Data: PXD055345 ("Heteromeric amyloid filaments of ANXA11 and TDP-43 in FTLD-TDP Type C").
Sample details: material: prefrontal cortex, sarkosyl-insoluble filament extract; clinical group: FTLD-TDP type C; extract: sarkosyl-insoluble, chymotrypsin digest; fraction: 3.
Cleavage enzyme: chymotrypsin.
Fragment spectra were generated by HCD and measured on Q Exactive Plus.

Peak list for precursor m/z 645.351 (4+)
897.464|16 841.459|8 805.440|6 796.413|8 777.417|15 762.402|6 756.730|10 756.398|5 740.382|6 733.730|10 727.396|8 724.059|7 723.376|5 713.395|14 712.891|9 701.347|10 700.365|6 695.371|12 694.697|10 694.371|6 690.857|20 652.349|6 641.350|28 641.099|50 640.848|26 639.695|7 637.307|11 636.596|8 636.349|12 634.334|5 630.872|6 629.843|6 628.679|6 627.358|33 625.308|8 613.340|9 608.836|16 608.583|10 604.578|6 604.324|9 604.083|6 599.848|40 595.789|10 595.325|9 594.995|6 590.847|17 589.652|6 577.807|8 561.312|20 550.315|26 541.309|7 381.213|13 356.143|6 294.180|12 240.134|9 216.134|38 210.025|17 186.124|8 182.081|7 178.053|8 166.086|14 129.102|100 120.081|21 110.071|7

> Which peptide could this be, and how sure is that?
ERAKISQGTKVPEEKTTNTVSKF 99%

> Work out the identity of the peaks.
| m/z | ion |
|---|---|
| 120.081 | Imm-F |
| 166.086 | y1 |
| 216.134 | internal SK |
| 294.180 | y2 |
| 356.143 | internal PEE |
| 381.213 | y3 |
| 541.309 | b10-H2O 2+ |
| 550.315 | b10 2+ |
| 561.312 | b15 3+ |
| 577.807 | y10 2+ |
| 590.847 | b11-H2O 2+ |
| 594.995 | b16 3+ |
| 595.325 | b16 3+ iso1 |
| 599.848 | b11 2+ |
| 628.679 | b17 3+ |
| 640.848 | prec-H2O 4+ |
| 641.099 | prec-NH3 4+ |
| 641.350 | prec-NH3 4+ iso1 |
| 690.857 | y12 2+ |
| 695.371 | y6 |
| 700.365 | b19 3+ |
| 712.891 | b13 2+ |
| 713.395 | b13 2+ iso1 |
| 740.382 | y13 2+ |
| 762.402 | b21 3+ |
| 777.417 | b14 2+ |
| 796.413 | y7 |
| 841.459 | b15 2+ |
| 897.464 | y8 |

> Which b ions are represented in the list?
b10, b11, b13, b14, b15, b16, b17, b19 and b21.

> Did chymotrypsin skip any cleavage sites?
The peptide contains none.

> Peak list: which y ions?
y1, y2, y3, y6, y7, y8, y10, y12 and y13.

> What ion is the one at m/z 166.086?
The identity of the m/z 166.086 peak is y1: the last residue (F), charge 1+.